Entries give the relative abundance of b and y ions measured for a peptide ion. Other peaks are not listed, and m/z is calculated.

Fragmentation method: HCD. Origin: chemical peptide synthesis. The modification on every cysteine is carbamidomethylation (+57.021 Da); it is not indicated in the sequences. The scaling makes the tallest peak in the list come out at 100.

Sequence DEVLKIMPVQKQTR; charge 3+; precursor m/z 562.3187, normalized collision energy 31
175.119 9 y(1)
245.077 100 b(2)
266.664 7 y(4)^2
276.167 7 y(2)
330.693 4 y(5)^2
344.145 47 b(3)
404.225 29 y(3)
415.228 2 b(7)^2
428.754 56 y(7)^2
457.229 13 b(4)
463.754 7 b(8)^2
494.274 29 y(8)^2
532.320 51 y(4)
550.816 31 y(9)^2
585.324 4 b(5)
614.863 69 y(10)^2
660.379 64 y(5)
671.405 62 y(11)^2
698.408 24 b(6)
720.940 27 y(12)^2
759.447 11 y(6)
829.449 31 b(7)
856.500 53 y(7)
987.540 16 y(8)
1025.570 7 b(9)
1100.625 9 y(9)

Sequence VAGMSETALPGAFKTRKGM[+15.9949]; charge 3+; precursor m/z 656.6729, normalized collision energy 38
166.053 52 y(1)
171.113 49 b(2)
223.075 2 y(2)
228.134 84 b(3)
351.170 6 y(3)
477.763 4 y(8)^2
506.274 9 y(9)^2
507.271 4 y(4)
554.800 100 y(10)^2
608.318 11 y(5)
611.342 21 y(11)^2
646.861 5 y(12)^2
697.385 11 y(13)^2
736.413 8 y(6)
761.906 5 y(14)^2
805.422 9 y(15)^2
883.482 8 y(7)
899.453 6 y(17)^2
901.983 3 b(18)^2
934.971 3 y(18)^2
954.519 4 y(8)
1011.540 11 y(9)
1108.593 87 y(10)
1221.677 7 y(11)
1292.714 4 y(12)

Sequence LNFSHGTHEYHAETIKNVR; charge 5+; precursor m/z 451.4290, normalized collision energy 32
175.119 27 y(1)
228.134 18 b(2)
258.666 11 y(4)^2
274.187 13 y(2)
315.208 5 y(5)^2
356.537 16 y(9)^3
365.732 23 y(6)^2
388.230 91 y(3)
410.891 14 y(10)^3
430.253 4 y(7)^2
465.772 37 y(8)^2
499.592 22 y(12)^3
516.325 100 y(4)
534.301 72 y(9)^2
552.281 35 y(14)^3
597.968 77 y(15)^3
615.833 37 y(10)^2
626.978 59 y(16)^3
629.409 30 y(5)
676.001 15 y(17)^3
680.354 27 y(11)^2
730.457 54 y(6)
748.884 19 y(12)^2
799.408 10 y(13)^2
827.918 46 y(14)^2
859.500 49 y(7)
930.537 60 y(8)
1067.596 10 y(9)
1230.659 4 y(10)

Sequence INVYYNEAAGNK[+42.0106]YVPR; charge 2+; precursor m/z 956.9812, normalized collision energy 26
175.119 6 y(1)
228.134 77 b(2)
272.172 100 y(2)
327.203 63 b(3)
371.240 25 y(3)
490.266 15 b(4)
534.303 16 y(4)
653.329 9 b(5)
704.409 11 y(5)
712.352 2 y(12)^2
767.372 4 b(6)
793.884 3 y(13)^2
818.452 11 y(6)
843.418 1 y(14)^2
875.473 72 y(7)
896.415 9 b(7)
946.510 62 y(8)
967.452 5 b(8)
1017.548 64 y(9)
1038.489 6 b(9)
1095.510 1 b(10)
1146.590 30 y(10)
1209.553 1 b(11)
1260.633 64 y(11)
1379.659 4 b(12)
1423.696 62 y(12)
1542.722 2 b(13)
1586.760 34 y(13)
1641.791 3 b(14)
1685.828 5 y(14)

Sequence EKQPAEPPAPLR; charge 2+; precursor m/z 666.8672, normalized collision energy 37
175.119 6 y(1)
258.145 12 b(2)
325.703 9 y(6)^2
385.256 4 y(3)
386.203 35 b(3)
456.293 1 y(4)
553.346 8 y(5)
650.398 90 y(6)
779.441 5 y(7)
850.478 5 y(8)
947.531 100 y(9)
1075.589 6 y(10)

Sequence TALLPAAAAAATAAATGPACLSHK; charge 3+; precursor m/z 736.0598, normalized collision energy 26
173.092 15 b(2)
286.176 49 b(3)
371.204 1 y(3)
399.260 10 b(4)
678.340 4 y(14)^2
749.378 3 y(16)^2
784.896 3 y(17)^2
812.408 8 y(7)
820.415 7 y(18)^2
855.933 5 y(19)^2
869.430 9 y(8)
904.460 100 y(20)^2
961.002 11 y(21)^2
970.477 8 y(9)
1017.544 6 y(22)^2
1041.515 9 y(10)
1112.552 8 y(11)
1183.589 4 y(12)
1284.636 7 y(13)
1355.674 5 y(14)
1426.711 3 y(15)

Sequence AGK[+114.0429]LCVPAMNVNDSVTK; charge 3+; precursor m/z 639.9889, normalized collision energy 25
147.113 10 y(1)
248.160 8 y(2)
322.663 7 b(5)^2
371.204 13 b(3)
372.197 8 b(6)^2
381.703 2 y(7)^2
420.723 9 b(7)^2
434.261 7 y(4)
438.725 5 y(8)^2
456.242 13 b(8)^2
484.288 9 b(4)
504.245 5 y(9)^2
521.762 7 b(9)^2
549.288 7 y(5)
578.784 7 b(10)^2
588.290 100 y(11)^2
628.318 8 b(11)^2
637.824 9 y(12)^2
644.318 30 b(5)
663.331 52 y(6)
743.387 75 b(6)
762.399 24 y(7)
840.440 3 b(7)
876.442 49 y(8)
895.450 6 y(15)^2
911.477 26 b(8)
1007.483 31 y(9)
1042.517 7 b(9)
1078.520 17 y(10)
1156.560 3 b(10)
1175.573 40 y(11)

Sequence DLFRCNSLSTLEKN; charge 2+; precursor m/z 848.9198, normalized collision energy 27
261.156 100 y(2)
390.198 45 y(3)
503.282 18 y(4)
503.742 9 b(8)^2
604.330 18 y(5)
691.362 18 y(6)
782.893 18 b(13)^2
791.406 55 y(13)^2
893.393 9 b(7)
1006.477 45 b(8)
1093.510 27 b(9)
1194.557 36 b(10)
1307.641 36 b(11)
1436.684 27 b(12)

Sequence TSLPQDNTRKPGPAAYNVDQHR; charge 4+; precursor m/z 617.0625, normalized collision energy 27
175.119 1 y(1)
189.087 7 b(2)
440.236 2 y(3)
466.223 1 y(7)^2
555.263 5 y(4)
646.989 1 y(17)^3
654.332 2 y(5)
662.823 3 y(12)^2
689.675 4 y(18)^3
722.026 100 y(19)^3
759.721 19 y(20)^3
768.375 2 y(6)
788.732 7 y(21)^3
906.455 2 b(17)^2
912.467 1 y(16)^2
931.438 1 y(7)
969.980 1 y(17)^2